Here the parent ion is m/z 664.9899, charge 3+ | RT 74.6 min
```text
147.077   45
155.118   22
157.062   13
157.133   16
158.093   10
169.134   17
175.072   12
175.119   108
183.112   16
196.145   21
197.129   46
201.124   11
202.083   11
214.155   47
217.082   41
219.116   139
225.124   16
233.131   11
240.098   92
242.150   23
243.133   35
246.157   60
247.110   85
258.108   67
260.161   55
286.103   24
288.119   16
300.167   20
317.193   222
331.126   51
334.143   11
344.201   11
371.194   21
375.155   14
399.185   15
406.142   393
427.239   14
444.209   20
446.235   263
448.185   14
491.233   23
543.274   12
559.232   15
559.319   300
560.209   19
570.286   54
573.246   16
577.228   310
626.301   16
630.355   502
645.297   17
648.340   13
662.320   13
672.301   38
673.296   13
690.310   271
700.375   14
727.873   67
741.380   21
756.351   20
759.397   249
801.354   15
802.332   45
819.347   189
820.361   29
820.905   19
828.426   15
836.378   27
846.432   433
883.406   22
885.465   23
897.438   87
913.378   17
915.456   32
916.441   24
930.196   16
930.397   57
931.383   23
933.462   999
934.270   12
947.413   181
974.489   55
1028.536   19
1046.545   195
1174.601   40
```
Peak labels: 147.077 = int. SS-28, 157.062 = int. SS-18, 158.093 = y1-17, 175.072 = int. SS, 175.119 = y1, 183.112 = b2-64, 201.124 = int. LS, 202.083 = int. SN, 214.155 = int. QL-28, 217.082 = int. SE, 219.116 = a2, 225.124 = int. EL-18, 240.098 = int. EQ-18, 242.150 = int. QL, 243.133 = int. EL, 246.157 = y2, 247.110 = b2, 258.108 = int. EQ, 288.119 = int. SEA, 300.167 = y3-17, 317.193 = y3, 331.126 = int. SNE, 334.143 = b3, 371.194 = y7-18^2, 444.209 = int. SNEL, 446.235 = y4, 448.185 = b4, 559.319 = y5, 577.228 = b5, 630.355 = y6, 662.320 = a6, 672.301 = b6-18, 690.310 = b6, 741.380 = y7-18, 759.397 = y7, 802.332 = b7-17, 819.347 = b7, 828.426 = y8-18, 846.432 = y8, 915.456 = y9-18, 916.441 = y9-17, 933.462 = y9, 947.413 = b8, 1028.536 = y10-18, 1046.545 = y10, 1174.601 = y11
Candidate: M[+15.9949]VSNELEQLSSEALEAAR
Confidence: 0.99
Modified residues: oxidation on M1 | Calculated monoisotopic mass: 1991.9470 Da | Mass error: +0.4 ppm | Explained intensity: 80% | Cleavages seen: 16 of 17 | Protein: Uncharacterized protein (SMACR_05514, A0A8S8ZXK1) | Protein positions: 52-69 | Precursor neutral mass: 1991.948 Da | Termini: one end was not made by the enzyme | Order taken from the database: M1-V2

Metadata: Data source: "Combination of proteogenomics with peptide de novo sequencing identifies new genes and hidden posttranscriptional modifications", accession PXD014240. The sample analysed here came from Sordaria macrospora. Recorded for this sample: strain: R19027 (wild type); genotype: wild type; genome: PRJNA391581; material: mycelium; time: 7 days; medium: BMM liquid medium; method: trypsin digestion, pH 8. Proteolysis was carried out with trypsin.